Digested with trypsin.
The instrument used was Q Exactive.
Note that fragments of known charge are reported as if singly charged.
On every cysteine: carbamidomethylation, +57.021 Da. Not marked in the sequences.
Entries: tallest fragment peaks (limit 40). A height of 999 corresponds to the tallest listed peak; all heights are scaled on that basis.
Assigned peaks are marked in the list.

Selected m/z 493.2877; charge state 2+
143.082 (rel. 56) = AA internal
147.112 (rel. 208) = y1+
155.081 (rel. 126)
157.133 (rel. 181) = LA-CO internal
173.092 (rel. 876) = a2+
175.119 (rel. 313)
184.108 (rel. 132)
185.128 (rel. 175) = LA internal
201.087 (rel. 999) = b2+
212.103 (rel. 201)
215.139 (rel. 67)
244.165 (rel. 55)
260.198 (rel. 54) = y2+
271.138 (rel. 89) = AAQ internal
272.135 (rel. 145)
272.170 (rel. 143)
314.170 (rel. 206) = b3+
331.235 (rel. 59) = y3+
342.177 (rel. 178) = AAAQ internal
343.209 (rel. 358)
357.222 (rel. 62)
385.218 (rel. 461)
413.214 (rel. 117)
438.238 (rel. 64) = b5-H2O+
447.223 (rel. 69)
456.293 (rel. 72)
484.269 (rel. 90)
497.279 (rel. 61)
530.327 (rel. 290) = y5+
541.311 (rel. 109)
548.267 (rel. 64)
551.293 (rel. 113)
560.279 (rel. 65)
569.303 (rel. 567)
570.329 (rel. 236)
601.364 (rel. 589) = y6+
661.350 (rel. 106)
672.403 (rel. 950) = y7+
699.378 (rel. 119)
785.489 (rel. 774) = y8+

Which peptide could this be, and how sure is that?
AELAAAQAIK 99%

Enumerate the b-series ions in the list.
b2 and b3.